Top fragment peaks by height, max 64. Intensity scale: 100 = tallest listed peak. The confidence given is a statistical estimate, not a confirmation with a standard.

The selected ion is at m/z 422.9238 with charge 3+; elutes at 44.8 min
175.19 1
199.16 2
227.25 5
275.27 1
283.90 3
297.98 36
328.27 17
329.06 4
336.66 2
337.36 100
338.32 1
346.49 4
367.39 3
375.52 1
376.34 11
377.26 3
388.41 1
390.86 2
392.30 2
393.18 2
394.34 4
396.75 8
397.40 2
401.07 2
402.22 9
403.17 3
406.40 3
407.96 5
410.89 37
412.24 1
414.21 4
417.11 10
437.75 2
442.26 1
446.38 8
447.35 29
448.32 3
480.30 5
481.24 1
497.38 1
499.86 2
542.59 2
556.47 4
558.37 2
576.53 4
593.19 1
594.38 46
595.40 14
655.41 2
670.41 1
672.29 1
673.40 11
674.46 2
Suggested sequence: [TMT6plex]-HLNPEAK[TMT6plex]
Match confidence: 99%
PTMs: a TMT 6/10/11-plex tag on the N-terminus and a TMT 6/10/11-plex tag on K7; Chemical formula: C51[13C]8H97N13[15N]2O15; Monoisotopic mass: 1265.7498 Da; Matched intensity: 81%; Backbone bonds with an ion: 6 of 6; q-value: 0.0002; Protein: Vesicle-fusing ATPase (PAPYR_9960, A0ABQ8UCR1); Position in protein: 300-306; Protein's organism: Paratrimastix pyriformis; Measured neutral mass: 1265.750 Da
Ions assigned: [(297.98, "b3++"), (328.27, "y4-H2O++"), (337.36, "y4++"), (346.49, "b4++"), (367.39, "b1"), (376.34, "y1"), (377.26, "y1 isotope"), (394.34, "y5++"), (402.22, "b5-NH3++ or b5-H2O++"), (410.89, "b5++"), (417.11, "parent-H2O+++"), (446.38, "b6++"), (447.35, "y2"), (448.32, "y2 isotope"), (480.30, "b2"), (481.24, "b2 isotope"), (594.38, "b3"), (595.40, "b3 isotope"), (673.40, "y4")]

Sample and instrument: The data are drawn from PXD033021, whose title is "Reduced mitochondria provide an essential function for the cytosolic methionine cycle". Organism: Paratrimastix pyriformis. Conditions of this sample: material: cells; tmt channels: differential centrifugation subcellular fractions (LOPIT). The proteins had been digested by trypsin. Instrument: Orbitrap Fusion (fragmentation by CID). The fragment scans are low resolution (about ±0.5 m/z).